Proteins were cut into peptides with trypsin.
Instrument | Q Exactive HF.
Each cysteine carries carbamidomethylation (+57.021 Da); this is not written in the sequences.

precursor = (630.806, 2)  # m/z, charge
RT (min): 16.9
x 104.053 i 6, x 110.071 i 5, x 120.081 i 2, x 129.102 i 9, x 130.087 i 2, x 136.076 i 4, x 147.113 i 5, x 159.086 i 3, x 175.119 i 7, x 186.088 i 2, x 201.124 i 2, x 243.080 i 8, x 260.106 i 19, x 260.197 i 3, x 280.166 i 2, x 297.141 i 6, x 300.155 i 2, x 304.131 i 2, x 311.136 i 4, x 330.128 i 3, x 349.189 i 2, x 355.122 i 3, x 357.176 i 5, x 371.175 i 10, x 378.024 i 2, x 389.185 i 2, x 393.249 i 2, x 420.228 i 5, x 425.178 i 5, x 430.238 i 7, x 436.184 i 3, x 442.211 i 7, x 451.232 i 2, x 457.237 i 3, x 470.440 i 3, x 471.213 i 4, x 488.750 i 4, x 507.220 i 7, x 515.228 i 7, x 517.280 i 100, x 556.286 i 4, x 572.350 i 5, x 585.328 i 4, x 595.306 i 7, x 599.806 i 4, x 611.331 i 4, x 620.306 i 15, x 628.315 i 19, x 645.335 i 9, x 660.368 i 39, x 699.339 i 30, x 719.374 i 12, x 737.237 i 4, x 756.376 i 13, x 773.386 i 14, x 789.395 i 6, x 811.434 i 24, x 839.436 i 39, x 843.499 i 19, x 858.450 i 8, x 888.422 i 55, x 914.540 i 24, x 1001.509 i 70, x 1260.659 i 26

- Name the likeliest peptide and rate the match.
  MQIDQQPCLK (prob. 99%)

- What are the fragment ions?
  104.053: M immonium
129.102: y1-H2O
130.087: y1-NH3
147.113: y1
243.080: b2-NH3
260.106: b2
260.197: y2
357.176: QID internal
371.175: PCL internal
420.228: y3
517.280: y4
556.286: y9-H2O++
628.315: y5-NH3
645.335: y5
756.376: y6-NH3
888.422: y7
1001.509: y8